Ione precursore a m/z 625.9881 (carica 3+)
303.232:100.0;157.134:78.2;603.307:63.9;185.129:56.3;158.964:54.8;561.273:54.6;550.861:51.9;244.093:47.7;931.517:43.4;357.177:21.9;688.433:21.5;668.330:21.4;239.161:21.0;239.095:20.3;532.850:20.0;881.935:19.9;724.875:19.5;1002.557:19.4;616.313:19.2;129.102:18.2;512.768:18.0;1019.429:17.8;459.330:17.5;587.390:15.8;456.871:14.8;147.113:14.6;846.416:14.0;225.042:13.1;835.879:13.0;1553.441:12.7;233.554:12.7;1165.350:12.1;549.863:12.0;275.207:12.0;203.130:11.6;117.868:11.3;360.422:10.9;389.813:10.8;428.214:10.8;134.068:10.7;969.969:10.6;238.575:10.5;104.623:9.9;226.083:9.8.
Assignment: LANEIM[Oxidation]DAANETGAAIKK
Confidence in the match: 99%
Modifications: oxidation on M6 | Chemical formula: C78H134N22O29S | Calculated monoisotopic mass: 1874.9408 Da | Matched intensity: 37% | Backbone bonds with an ion: 11 of 17 | Taxon: Synechocystis sp. | Measured neutral mass: 1874.942 Da | Residues the ladder does not order: N3-E4, M6-A8, N10-E11, G13-A14, A15-I16
Peak annotations: 147.113 (y1); 275.207 (y2); 459.330 (y4); 587.390 (y6); 688.433 (y7); 931.517 (y9); 1002.557 (y10); 668.330 (y13++); 724.875 (y14++); 846.416 (y16++); 881.935 (y17++); 185.129 (b2); 428.214 (b4); 129.102 (y1-H2O); 157.134 (a2); 357.177 (internal NEI)

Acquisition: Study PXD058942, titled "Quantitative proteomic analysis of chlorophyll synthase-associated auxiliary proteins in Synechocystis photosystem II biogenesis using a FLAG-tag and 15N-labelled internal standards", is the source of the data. Source species: Synechocystis sp. PCC 6803. The protease used was trypsin. Tandem mass spectra were obtained on Q Exactive HF.